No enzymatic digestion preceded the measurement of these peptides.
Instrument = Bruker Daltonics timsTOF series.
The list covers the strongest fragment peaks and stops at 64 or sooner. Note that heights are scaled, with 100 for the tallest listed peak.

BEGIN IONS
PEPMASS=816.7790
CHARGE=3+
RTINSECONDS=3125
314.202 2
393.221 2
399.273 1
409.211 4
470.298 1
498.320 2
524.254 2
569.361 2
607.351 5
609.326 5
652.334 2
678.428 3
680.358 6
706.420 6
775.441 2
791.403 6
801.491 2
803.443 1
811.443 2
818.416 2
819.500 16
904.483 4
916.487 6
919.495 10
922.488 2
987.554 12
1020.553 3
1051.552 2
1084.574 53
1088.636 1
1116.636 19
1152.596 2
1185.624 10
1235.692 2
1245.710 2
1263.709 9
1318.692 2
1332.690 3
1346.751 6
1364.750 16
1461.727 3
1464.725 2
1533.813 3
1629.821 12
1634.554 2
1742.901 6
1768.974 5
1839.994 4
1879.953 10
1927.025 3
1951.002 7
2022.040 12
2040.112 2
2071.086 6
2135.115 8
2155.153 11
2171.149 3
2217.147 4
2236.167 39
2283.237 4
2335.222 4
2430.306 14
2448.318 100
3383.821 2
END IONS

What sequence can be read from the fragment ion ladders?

The precursor's neutral mass is 2447.315 Da, given m/z 816.7790 and charge 3+.

In the y series, reading runs from the C-terminus and begins at water plus a proton (19.018):
y? 409.211: +390.193 = a gap that this step does not resolve
y? 609.326: +200.115 = a mass that would fit L/I + S, or T + V
y? 680.358: +71.032 = A
y? 916.487: +236.129 = a mass that would fit H + V
y? 1084.574: +168.087 = a mass that would fit A + P
y? 1185.624: +101.050 = T
y? 1332.690: +147.066 = F
y? 1461.727: +129.037 = E
y? 1629.821: +168.094 = a mass that would fit A + P
y? 1742.901: +113.080 = L/I
y? 1879.953: +137.052 = H
y? 1951.002: +71.049 = A
y? 2022.040: +71.038 = A
y? 2135.115: +113.075 = L/I
y? 2236.167: +101.052 = T
y? 2335.222: +99.055 = V
From the last y ion to the intact peptide (MH+): 113.10 = L/I

For the b series, read from the N-terminus and start from a proton (1.007):
b? 314.202: +313.195 = a gap that this step does not resolve
b? 498.320: +184.118 = a mass that would fit A + L/I
b? 569.361: +71.041 = A
b? 706.420: +137.059 = H
b? 819.500: +113.080 = L/I
b? 1116.636: +297.136 = a gap that this step does not resolve
b? 1263.709: +147.073 = F
b? 1364.750: +101.041 = T
b? 1768.974: +404.224 = a gap that this step does not resolve
b? 1839.994: +71.020 = A
b? 1927.025: +87.031 = S
b? 2040.112: +113.087 = L/I
b? 2155.153: +115.041 = D
b? 2283.237: +128.084 = K
Delta mass, final b ion to full peptide (MH+ minus water): 147.07 = F

The steps fix LVTLAAHL[168.094]EFT[168.087][236.129]ASLDKF, where a mass stands for residues that they leave open. Leu and Ile weigh the same, so both are written L.

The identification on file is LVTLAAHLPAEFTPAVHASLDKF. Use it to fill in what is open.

The gap of 168.094 is PA, calculated 168.090.
The gap of 168.087 is PA, calculated 168.090.
The gap of 236.129 is VH, calculated 236.127.
Calculated mass 2447.321 Da; observed 2447.315 Da.

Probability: 0.99
Explained peaks:
b3 314.202
LAAH internal 393.221
y3 409.211
b5 498.320
b6 569.361
y5 609.326
a7 678.428
y6 680.358
b7 706.420
b8-H2O 801.491
b8 819.500
y8 916.487
b20²⁺ 1020.553
y10 1084.574
a11 1088.636
b11 1116.636
y11 1185.624
a12 1235.692
b12-H2O 1245.710
b12 1263.709
y12 1332.690
b13-H2O 1346.751
b13 1364.750
y13 1461.727
y15 1629.821
y16 1742.901
b17 1768.974
b18 1839.994
y17 1879.953
b19 1927.025
y18 1951.002
y19 2022.040
b20 2040.112
y20 2135.115
b21 2155.153
y21 2236.167
b22 2283.237
y22 2335.222
precursor 2448.318